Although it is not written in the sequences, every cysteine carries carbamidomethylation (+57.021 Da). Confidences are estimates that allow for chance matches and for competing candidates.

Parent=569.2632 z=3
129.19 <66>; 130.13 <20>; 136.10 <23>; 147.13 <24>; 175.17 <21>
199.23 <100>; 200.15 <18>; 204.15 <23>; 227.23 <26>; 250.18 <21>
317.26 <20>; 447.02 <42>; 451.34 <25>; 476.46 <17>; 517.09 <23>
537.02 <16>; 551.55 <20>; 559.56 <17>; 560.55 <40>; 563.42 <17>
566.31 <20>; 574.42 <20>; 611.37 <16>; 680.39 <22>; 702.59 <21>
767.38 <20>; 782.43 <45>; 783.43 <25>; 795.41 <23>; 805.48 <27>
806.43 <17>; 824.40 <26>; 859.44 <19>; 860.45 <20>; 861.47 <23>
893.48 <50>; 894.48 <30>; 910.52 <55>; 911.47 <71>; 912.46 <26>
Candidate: TDKHELASGSNDFER
P(correct): 0.99
Monoisotopic mass: 1704.7703 Da | Precursor error: -1.5 ppm | Explained intensity: 35% | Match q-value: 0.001 | Source protein: Sushi, von Willebrand factor type A, EGF and pentraxin domain-containing protein 1-like (A0A913XCR5)
Identified fragments:
- 175.17: y(1)
- 199.23: b(2)-H2O
- 317.26: a(3)
- 451.34: y(3)
- 563.42: p-H2O^3+
- 566.31: y(4)
- 611.37: b(5)
- 680.39: y(5)
- 767.38: y(6)
- 795.41: b(7)
- 824.40: y(7)
- 911.47: y(8)
- 912.46: y(8) 13C

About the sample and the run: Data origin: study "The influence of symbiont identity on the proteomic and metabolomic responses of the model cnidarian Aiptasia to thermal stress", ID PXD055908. Sample organism: Exaiptasia diaphana. Recorded for this sample: material: host tissue fraction (symbionts removed). Cleavage enzyme: trypsin. Tandem mass spectra were obtained on Orbitrap Fusion Lumos by means of HCD fragmentation. Fragment m/z values are accurate only to about 0.5.